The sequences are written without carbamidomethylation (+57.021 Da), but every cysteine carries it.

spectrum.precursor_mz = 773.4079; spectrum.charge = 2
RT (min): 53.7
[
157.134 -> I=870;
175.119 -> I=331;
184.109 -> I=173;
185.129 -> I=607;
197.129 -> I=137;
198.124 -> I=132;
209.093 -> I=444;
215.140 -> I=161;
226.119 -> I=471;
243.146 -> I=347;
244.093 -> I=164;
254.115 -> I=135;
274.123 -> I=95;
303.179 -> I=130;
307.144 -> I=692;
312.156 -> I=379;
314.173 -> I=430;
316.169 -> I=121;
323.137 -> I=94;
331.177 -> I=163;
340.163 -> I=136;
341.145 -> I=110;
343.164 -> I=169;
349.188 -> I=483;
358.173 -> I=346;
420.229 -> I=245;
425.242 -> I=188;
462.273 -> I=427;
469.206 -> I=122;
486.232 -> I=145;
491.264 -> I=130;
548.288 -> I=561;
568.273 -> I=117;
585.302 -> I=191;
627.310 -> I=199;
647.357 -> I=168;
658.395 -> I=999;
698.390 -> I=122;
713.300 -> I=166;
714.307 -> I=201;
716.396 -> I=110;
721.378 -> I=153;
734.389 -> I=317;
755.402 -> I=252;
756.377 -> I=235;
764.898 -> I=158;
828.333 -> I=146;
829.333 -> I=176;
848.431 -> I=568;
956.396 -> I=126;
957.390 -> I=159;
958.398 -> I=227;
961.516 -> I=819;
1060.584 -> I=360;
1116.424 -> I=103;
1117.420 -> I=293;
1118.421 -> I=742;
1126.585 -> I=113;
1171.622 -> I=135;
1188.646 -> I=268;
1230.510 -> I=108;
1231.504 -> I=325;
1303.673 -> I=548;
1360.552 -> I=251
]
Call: NKDQVINSVGALCK
Confidence: secure
Chemical formula: C64H112N20O22S; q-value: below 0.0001; Residues whose order the peaks leave open: N1-K2, C13-K14
Peak annotations: 226.119 b2-NH3 | 243.146 b2 | 244.093 internal DQ | 274.123 internal LC | 307.144 y2 | 340.163 b3-H2O | 341.145 b3-NH3 | 343.164 internal DQV | 358.173 b3 | 420.229 y3 | 469.206 b4-NH3 | 486.232 b4 | 491.264 y4 | 548.288 y5 | 568.273 b5-NH3 | 585.302 b5 | 647.357 y6 | 698.390 b6 | 734.389 y7 | 764.898 precursor-NH3 2+ | 848.431 y8 | 961.516 y9 | 1060.584 y10 | 1126.585 b11 | 1171.622 y11-NH3 | 1188.646 y11 | 1303.673 y12
Likely also present: AIEICQDSYQCR (2+), giving 175.119 y1 | 185.129 b2 | 314.173 b3 | 828.333 y6 | 956.396 y7 | 1116.424 y8

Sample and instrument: Species: Bombyx mori. Sample details: material: whole animal; time: pupa, day 3 post-pupation; stage: pupa. The proteins had been digested by trypsin. The peptide ions were fragmented by HCD; the mass spectrometer was Orbitrap Exploris 480.